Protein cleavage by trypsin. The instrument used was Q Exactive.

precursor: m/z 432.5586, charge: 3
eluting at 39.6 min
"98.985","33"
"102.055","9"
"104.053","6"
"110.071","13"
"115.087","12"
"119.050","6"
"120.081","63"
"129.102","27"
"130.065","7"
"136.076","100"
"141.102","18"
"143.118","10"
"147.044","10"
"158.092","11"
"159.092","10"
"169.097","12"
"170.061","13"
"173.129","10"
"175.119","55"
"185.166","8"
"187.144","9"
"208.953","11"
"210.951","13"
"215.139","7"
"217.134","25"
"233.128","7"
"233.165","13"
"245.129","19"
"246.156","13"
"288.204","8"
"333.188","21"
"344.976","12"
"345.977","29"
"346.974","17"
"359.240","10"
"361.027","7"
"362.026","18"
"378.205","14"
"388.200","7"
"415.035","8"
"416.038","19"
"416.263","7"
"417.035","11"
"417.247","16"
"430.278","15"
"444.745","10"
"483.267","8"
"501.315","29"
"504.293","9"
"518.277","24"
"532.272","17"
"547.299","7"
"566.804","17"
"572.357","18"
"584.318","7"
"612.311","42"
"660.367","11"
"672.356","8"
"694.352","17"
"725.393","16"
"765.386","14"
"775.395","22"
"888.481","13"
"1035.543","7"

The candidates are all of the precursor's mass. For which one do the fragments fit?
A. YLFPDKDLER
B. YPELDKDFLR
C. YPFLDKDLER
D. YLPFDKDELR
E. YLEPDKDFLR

YPFLDKDLER, labeled C. b and y ions matched in the spectrum: 7 for A, 5 for B, 11 for C, 8 for D and 3 for E.

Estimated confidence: confident
Ions assigned:
mz,ion
102.06,immonium E
120.08,immonium F
136.08,immonium Y
158.09,y_1-NH3
175.12,y_1
233.13,a_2
378.21,y_9^3+
388.20,y_6^2+
417.25,y_3
444.75,y_7^2+
518.28,y_8^2+
532.27,y_4
566.80,y_9^2+
660.37,y_5
775.40,y_6
888.48,y_7
1035.54,y_8